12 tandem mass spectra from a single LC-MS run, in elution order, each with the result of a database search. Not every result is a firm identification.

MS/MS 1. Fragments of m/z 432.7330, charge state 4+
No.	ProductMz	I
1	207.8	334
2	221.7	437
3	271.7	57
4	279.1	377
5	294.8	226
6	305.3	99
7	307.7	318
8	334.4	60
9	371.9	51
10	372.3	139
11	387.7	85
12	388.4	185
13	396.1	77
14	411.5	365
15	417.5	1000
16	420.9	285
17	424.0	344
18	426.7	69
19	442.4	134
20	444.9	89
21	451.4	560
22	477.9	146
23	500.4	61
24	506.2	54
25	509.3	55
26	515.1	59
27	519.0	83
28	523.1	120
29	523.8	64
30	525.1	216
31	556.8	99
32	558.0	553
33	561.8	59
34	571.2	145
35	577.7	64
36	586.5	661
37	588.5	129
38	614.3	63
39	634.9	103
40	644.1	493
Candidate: (tmtpro)-HN(deam)GPENWHK(tmtpro) [confident, 98%]
Elemental formula: C65[13C]14H116N18[15N]4O21 | Mass error: -0.4 ppm
Labelled peaks: b_1^2 at 221.7, b_2^2 at 279.1, y_2^2 at 294.8, b_3^2 at 307.7, y_6^3 at 372.3, b_5^2 at 420.9, b_1 at 442.4, y_4^2 at 444.9, y_1 at 451.4, b_6^2 at 477.9, y_5-18^2 at 500.4, y_5^2 at 509.3, y_6^2 at 558.0, b_7-18^2 at 561.8, b_7^2 at 571.2, y_7^2 or a_3 at 586.5, y_2 at 588.5, b_3 at 614.3, y_8-18^2 at 634.9, y_8^2 at 644.1

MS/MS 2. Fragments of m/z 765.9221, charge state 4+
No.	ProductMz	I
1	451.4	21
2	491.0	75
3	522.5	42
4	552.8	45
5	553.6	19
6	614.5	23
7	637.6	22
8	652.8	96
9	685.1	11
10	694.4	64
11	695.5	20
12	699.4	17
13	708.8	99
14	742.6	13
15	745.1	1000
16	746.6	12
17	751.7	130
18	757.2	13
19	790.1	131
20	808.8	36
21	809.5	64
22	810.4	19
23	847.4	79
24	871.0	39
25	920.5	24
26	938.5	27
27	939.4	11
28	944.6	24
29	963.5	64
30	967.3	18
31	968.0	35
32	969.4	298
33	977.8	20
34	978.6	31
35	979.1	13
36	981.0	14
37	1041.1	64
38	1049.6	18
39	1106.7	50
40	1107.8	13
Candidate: (tmtpro)-GK(tmtpro)ADAGK(tmtpro)DANNPAEN(deam)GDAK(tmtpro) [fairly confident, 95%]
Elemental formula: C105[13C]28H218N28[15N]8O44 | Mass error: -1.2 ppm
Labelled peaks: y_1 at 451.4, b_4^2 at 491.0, y_2 at 522.5, y_3 at 637.6, b_11^3 at 652.8, b_13^3 at 708.8, b_14^3 at 751.7, b_15^3 at 790.1, y_5 at 809.5, y_5+i at 810.4, y_6-18 at 920.5, y_6 at 938.5, y_6+i at 939.4, b_11-18^2 at 969.4, y_15^2 at 1041.1, y_8 at 1106.7, y_8+i at 1107.8

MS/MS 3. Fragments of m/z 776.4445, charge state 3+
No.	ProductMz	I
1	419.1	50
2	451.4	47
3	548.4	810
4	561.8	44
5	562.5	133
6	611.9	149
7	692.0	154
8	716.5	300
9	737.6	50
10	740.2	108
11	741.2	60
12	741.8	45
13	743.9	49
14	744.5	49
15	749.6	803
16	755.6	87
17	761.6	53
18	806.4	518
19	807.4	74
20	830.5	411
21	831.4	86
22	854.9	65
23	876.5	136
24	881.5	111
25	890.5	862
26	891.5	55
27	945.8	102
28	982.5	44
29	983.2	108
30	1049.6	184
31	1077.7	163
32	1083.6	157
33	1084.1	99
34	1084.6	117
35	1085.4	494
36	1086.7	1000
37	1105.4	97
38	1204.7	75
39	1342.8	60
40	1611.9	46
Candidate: (tmtpro)-K(tmtpro)VGTEVC(cam)N(deam)GGPAPK(tmtpro) [confident, 99%]
Elemental formula: C83[13C]21H174N20[15N]6O30S | Mass error: -0.9 ppm
Labelled peaks: b_2^2 at 419.1, y_1 at 451.4, y_2 at 548.4, b_5^2 at 562.5, b_6^2 at 611.9, b_7^2 at 692.0, y_4 at 716.5, b_1 at 737.6, b_8^2 at 749.6, y_5-18 at 755.6, b_10^2 at 806.4, y_6 at 830.5, y_6+i at 831.4, b_11^2 at 854.9, b_3-17 at 876.5, b_12-18^2 at 881.5, b_12^2 at 890.5, y_9 at 1204.7, b_10 at 1611.9

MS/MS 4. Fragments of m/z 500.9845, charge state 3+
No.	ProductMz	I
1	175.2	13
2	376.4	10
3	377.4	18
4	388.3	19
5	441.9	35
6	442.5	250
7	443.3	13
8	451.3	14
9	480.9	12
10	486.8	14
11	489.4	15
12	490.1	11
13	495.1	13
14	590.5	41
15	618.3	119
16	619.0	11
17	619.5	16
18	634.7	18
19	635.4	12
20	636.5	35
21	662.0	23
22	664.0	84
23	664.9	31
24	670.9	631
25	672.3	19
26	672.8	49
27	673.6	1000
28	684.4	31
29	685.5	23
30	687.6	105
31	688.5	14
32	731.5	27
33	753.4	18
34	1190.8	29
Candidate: (tmtpro)-ALEIYK(tmtpro)R [confident, 99%]
Elemental formula: C57[13C]14H119N13[15N]4O17 | Mass error: -0.3 ppm | Specificity: one end was not made by the enzyme
Labelled peaks: y_4^2 at 442.5, b_3 at 618.3, b_6^2 at 664.0, b_4 at 731.5

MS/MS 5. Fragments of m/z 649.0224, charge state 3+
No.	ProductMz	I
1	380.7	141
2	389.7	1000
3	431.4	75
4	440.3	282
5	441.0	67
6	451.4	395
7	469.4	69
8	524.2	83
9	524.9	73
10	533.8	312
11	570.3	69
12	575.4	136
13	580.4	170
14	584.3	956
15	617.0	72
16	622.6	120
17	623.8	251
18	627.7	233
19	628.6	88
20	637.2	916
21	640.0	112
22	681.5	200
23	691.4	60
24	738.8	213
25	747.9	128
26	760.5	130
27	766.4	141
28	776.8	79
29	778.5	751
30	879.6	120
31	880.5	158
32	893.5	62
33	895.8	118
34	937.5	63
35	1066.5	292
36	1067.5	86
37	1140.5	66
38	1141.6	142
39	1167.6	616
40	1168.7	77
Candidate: (tmtpro)-INAYNGETPTEK(tmtpro) [confident, 99%]
Elemental formula: C73[13C]14H139N17[15N]4O28 | Mass error: +0.2 ppm | Specificity: one end was not made by the enzyme
Labelled peaks: y_4^2 at 389.7, y_5^2 at 440.3, y_1 at 451.4, b_6^2 at 469.4, a_3 or b_8-18^2 at 575.4, y_2 at 580.4, b_8^2 at 584.3, b_9-18^2 at 623.8, y_3 at 681.5, b_11-18^2 at 738.8, b_11^2 at 747.9, y_4-18 at 760.5, b_4 at 766.4, y_4 at 778.5, y_5 at 879.6, b_5 at 880.5, b_6 at 937.5, b_7 at 1066.5, b_7+i at 1067.5, b_8 at 1167.6, b_8+i at 1168.7

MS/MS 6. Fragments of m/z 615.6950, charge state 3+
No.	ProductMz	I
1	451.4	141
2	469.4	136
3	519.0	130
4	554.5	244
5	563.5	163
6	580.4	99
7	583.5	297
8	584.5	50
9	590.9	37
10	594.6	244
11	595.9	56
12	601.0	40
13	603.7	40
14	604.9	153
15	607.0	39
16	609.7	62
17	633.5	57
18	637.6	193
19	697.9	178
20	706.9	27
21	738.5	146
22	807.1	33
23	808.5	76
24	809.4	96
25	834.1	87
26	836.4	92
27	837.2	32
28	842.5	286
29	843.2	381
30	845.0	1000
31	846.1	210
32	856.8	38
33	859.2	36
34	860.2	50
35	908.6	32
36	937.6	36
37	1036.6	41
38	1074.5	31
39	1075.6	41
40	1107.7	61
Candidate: (tmtpro)-RYLAEVATGEK(tmtpro) [confident, 99%]
Elemental formula: C70[13C]14H139N17[15N]4O24 | Mass error: -1.1 ppm | Specificity: one end was not made by the enzyme
Labelled peaks: y_1 at 451.4, b_5^2 at 469.4, b_6^2 at 519.0, b_7^2 at 554.5, y_2-17 at 563.5, y_2 at 580.4, b_8-18^2 at 595.9, b_8^2 at 604.9, b_9^2 at 633.5, y_3 at 637.6, b_10^2 at 697.9, y_4 at 738.5, b_4 at 808.5, y_5 at 809.4, y_6 at 908.6, b_5 at 937.6, b_6 at 1036.6, b_7 at 1107.7

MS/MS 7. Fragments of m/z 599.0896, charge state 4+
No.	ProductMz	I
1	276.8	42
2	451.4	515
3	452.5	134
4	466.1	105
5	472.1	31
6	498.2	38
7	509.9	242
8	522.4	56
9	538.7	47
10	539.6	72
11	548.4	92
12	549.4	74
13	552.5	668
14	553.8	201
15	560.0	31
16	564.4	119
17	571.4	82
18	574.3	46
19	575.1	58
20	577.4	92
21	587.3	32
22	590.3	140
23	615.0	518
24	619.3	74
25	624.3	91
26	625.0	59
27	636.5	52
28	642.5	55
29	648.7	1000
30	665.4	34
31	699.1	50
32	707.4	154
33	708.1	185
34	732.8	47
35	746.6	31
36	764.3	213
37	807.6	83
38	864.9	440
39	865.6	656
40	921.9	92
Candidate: (tmtpro)-N(deam)GGLGHMNITLLSDITK(tmtpro) [tentative, 55%]; or (tmtpro)-NGGLGHMN(deam)ITLLSDITK(tmtpro) [doubtful, 5%]
The doubt is over which residue is modified.
Labelled peaks (first sequence): y_2^2 at 276.8, y_1 at 451.4, y_1+i at 452.5, y_2 at 552.5, y_12^3 at 564.4, y_3 at 665.4, b_11^2 at 707.4, b_12^2 at 764.3, b_13^2 at 807.6, b_14^2 at 864.9

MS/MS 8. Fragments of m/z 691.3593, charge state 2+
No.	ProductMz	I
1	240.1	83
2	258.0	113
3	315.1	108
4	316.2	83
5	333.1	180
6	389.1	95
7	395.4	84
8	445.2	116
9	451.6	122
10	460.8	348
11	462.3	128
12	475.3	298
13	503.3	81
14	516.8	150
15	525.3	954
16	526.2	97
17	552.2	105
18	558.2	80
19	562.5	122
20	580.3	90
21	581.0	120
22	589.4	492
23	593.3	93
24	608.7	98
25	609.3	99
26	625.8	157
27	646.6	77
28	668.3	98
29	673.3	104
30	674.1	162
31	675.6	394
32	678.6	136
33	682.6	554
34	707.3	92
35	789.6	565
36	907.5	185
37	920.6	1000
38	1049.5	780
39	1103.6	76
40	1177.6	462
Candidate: (tmtpro)-GISLNMEQW [confident, 99%]
Elemental formula: C55[13C]7H97N13[15N]2O18S | Mass error: +0.6 ppm | Specificity: one end was not made by the enzyme
Labelled peaks: y_2-18 at 315.1, y_2 at 333.1, y_3-17 at 445.2, y_3 at 462.3, b_2 at 475.3, b_3 at 562.5, y_4 at 593.3, b_4 at 675.6, prec-18^2 at 682.6, y_5 at 707.3, b_5 at 789.6, y_7 at 907.5, b_6 at 920.6, b_7 at 1049.5, b_8 at 1177.6

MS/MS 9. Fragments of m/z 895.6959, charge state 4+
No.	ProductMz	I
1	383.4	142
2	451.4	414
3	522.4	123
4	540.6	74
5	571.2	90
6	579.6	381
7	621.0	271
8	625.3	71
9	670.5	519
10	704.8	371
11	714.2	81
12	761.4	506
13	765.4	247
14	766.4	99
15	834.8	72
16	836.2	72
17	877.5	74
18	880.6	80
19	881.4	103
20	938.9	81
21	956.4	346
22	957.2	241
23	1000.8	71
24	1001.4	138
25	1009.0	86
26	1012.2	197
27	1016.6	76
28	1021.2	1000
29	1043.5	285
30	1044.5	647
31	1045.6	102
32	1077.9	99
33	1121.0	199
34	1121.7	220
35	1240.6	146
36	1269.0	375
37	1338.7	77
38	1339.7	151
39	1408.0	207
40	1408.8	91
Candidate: (tmtpro)-SFVQN(deam)YPVVSIEDPFDQDDWGAWQK(tmtpro) [leaning, 75%]; or (tmtpro)-SFVQ(deam)NYPVVSIEDPFDQDDWGAWQK(tmtpro) [doubtful, 15%]
The doubt is over which residue is modified.
Labelled peaks (first sequence): y_3^2 at 383.4, y_1 at 451.4, y_6^2 at 540.6, y_2 at 579.6, b_8^2 at 621.0, b_9^2 at 670.5, y_3 at 765.4, b_12^2 at 834.8, b_5 at 881.4, y_13^2 at 956.4, y_14-18^2 at 1012.2, a_6 at 1016.6, y_14^2 at 1021.2, b_6 at 1044.5, b_6+i at 1045.6, y_15^2 at 1077.9, y_16^2 at 1121.0, b_8 at 1240.6, y_19^2 at 1269.0, b_9 at 1339.7, y_21^2 or b_22^2 at 1408.0

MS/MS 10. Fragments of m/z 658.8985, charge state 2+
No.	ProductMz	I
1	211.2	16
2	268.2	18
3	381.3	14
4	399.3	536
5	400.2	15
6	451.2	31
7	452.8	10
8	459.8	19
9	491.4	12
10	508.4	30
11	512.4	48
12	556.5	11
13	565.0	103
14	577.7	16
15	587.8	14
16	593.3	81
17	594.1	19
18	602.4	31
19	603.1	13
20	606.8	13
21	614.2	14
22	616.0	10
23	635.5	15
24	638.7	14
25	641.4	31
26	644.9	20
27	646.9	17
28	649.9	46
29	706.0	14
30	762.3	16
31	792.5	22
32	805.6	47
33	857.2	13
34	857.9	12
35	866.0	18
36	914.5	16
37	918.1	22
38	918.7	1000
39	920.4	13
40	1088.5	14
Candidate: (tmtpro)-SAGWVIPIGL [leaning, 75%]
Labelled peaks: y_4 at 399.3, y_4+i at 400.2, y_5 at 512.4, y_6-18 or b_9^2 at 593.3, prec-18^2 at 649.9, b_5 at 805.6, b_6 at 918.7

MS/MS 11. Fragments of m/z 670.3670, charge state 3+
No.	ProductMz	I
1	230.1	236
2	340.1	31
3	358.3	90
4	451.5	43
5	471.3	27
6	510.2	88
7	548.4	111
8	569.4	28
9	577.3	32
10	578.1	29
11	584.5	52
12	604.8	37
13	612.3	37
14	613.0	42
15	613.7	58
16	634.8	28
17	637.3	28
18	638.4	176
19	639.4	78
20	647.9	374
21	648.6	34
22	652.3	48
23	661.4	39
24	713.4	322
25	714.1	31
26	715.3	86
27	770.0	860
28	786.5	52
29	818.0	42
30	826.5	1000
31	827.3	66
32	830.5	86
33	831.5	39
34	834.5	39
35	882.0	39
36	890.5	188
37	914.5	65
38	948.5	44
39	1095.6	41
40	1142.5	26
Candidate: (tmtpro)-YGLPVNFQAMLLQPN [fairly confident, 90%]
Elemental formula: C87[13C]7H146N20[15N]2O24S | Mass error: +0.8 ppm | Specificity: one end was not made by the enzyme
Labelled peaks: y_2 at 230.1, y_3-18 at 340.1, y_3 at 358.3, y_4 at 471.3, b_7^2 at 548.4, y_5 at 584.5, b_8^2 at 612.3, b_3 at 638.4, b_3+i at 639.4, b_9^2 at 647.9, b_10^2 at 713.4, y_6 at 715.3, b_11^2 at 770.0, y_7 at 786.5, b_12^2 at 826.5, b_5 at 834.5, b_13^2 at 890.5, y_8 at 914.5, b_6 at 948.5, b_7 at 1095.6

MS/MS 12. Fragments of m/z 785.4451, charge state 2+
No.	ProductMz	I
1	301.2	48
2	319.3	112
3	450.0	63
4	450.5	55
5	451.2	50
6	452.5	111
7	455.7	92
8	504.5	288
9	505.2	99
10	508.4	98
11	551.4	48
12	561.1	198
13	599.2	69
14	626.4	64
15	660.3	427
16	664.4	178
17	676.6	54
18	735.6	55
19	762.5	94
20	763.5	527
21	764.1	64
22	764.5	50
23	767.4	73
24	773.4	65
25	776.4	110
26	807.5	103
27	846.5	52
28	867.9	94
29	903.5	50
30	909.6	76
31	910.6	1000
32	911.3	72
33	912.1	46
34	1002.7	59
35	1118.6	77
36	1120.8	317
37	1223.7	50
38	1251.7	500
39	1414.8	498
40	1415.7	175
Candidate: (tmtpro)-FVLVFPLMYH [confident, 99%]
Elemental formula: C73[13C]7H117N13[15N]2O15S | Mass error: +0.4 ppm | Specificity: one end was not made by the enzyme
Labelled peaks: y_2-18 at 301.2, y_2 at 319.3, y_3 at 450.0, b_1 at 452.5, b_2 at 551.4, y_5 at 660.3, b_3 at 664.4, a_4 at 735.6, b_4 at 763.5, prec-18^2 at 776.4, y_6 at 807.5, b_5 at 910.6, y_9 at 1118.6, b_7 at 1120.8, a_8 at 1223.7, b_8 at 1251.7, b_9 at 1414.8, b_9+i at 1415.7

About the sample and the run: The biological source of the sample is Mus musculus. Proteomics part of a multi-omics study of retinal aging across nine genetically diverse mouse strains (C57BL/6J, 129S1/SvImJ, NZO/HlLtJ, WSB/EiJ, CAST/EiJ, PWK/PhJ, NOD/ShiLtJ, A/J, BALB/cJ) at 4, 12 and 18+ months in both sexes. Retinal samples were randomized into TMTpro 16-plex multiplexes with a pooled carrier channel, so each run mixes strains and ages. Sample details: material: retina; mixed conditions: nine mouse strains at 4, 12 and 18 months, both sexes, plus pooled carrier channel. For digestion, trypsin was used. Setup: Orbitrap Eclipse, CID. Fragments were measured at unit resolution, so match them within 0.5 m/z.